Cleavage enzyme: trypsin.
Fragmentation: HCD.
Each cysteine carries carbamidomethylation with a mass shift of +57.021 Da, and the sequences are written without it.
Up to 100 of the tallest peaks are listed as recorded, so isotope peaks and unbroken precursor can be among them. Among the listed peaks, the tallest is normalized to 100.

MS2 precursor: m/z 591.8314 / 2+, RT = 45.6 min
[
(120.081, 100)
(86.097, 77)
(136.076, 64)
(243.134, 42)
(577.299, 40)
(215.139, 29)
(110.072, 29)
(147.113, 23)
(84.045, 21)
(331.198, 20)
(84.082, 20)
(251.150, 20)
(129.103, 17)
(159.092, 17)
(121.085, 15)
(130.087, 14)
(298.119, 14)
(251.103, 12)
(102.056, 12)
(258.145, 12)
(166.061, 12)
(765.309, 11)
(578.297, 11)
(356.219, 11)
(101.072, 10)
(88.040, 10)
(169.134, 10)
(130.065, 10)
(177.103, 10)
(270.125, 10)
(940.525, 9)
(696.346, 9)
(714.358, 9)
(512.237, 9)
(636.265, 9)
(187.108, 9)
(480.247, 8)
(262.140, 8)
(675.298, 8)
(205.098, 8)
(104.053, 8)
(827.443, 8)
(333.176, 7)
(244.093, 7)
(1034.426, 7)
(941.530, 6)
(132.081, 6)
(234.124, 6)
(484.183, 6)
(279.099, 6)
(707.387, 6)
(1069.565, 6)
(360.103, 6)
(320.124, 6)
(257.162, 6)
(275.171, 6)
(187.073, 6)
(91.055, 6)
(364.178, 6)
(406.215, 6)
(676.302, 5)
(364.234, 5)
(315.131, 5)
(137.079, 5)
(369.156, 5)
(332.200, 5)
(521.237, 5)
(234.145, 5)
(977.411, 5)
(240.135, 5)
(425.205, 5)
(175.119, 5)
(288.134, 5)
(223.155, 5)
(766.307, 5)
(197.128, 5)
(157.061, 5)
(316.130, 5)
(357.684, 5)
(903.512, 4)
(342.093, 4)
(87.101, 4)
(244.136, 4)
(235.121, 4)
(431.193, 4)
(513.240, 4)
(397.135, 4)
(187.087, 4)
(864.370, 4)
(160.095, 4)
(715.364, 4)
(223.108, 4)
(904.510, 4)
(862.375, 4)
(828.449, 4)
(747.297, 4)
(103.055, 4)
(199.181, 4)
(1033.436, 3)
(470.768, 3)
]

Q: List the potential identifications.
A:
- IELLHPFGEK	very high

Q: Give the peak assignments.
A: 120.081 (imm(F)) | 86.097 (imm(L/I)) | 243.134 (b2) | 577.299 (y5) | 215.139 (a2) | 110.072 (imm(H)) | 147.113 (y1) | 84.045 (imm(E-H2O)) | 84.082 (imm(K-NH3)) | 251.150 (internal LH) | 129.103 (y1-H2O) | 121.085 (imm(F) iso1) | 130.087 (y1-NH3) | 102.056 (imm(E)) | 258.145 (y2-H2O) | 578.297 (y5 iso1) | 356.219 (b3) | 940.525 (y8) | 696.346 (y6-H2O) | 714.358 (y6) | 480.247 (y4) | 827.443 (y7) | 333.176 (y3) | 941.530 (y8 iso1) | 1069.565 (y9) | 187.073 (internal GE) | 364.234 (internal LLH) | 223.155 (internal LH-CO) | 357.684 (y6²⁺) | 87.101 (imm(L/I) iso1) | 244.136 (b2 iso1) | 235.121 (internal HP) | 431.193 (internal PFGE) | 715.364 (y6 iso1) | 828.449 (y7 iso1) | 470.768 (y8²⁺)
Looks chimeric with: FGDWYSYDK [z=2] - 205.098 (b2) | 262.140 (y2) | 320.124 (b3) | 425.205 (y3) | 512.237 (y4) | 675.298 (y5)